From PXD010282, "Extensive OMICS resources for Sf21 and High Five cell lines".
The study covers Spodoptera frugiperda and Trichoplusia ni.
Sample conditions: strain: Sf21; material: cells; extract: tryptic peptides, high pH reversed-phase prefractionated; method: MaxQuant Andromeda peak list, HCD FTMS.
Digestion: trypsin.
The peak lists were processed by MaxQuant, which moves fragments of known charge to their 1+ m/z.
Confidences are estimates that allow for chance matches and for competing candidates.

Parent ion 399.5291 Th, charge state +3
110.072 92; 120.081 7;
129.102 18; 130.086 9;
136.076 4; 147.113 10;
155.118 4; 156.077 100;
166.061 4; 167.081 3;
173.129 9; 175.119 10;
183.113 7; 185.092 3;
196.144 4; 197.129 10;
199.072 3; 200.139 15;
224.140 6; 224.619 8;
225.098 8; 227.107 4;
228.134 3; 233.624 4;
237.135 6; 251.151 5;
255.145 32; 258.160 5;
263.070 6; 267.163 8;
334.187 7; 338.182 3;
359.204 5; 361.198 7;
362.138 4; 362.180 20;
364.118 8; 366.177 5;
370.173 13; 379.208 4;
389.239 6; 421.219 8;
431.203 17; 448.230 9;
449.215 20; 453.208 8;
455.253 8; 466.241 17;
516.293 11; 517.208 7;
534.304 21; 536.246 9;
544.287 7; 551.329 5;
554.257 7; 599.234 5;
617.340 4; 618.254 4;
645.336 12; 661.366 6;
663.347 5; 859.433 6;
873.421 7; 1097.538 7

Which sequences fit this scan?
1. QLHSITM[Oxidation]DVH, 0.99

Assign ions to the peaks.
110.072 -> imm(H); 156.077 -> y(1); 224.140 -> b(2)-H2O; 224.619 -> b(4)-H2O 2+; 225.098 -> internal-HS; 233.624 -> b(4) 2+; 237.135 -> y(2)-H2O; 251.151 -> internal-LH; 255.145 -> y(2); 263.070 -> internal-M[Oxidation]D; 338.182 -> internal-LHS; 361.198 -> b(3)-H2O; 362.138 -> internal-M[Oxidation]DV; 362.180 -> b(3)-NH3; 364.118 -> internal-TM[Oxidation]D; 366.177 -> y(6) 2+; 370.173 -> y(3); 379.208 -> b(3); 448.230 -> b(4)-H2O; 449.215 -> b(4)-NH3; 453.208 -> y(4)-CH4SO; 466.241 -> b(4); 517.208 -> y(4); 554.257 -> y(5)-CH4SO; 618.254 -> y(5); 663.347 -> b(6)-NH3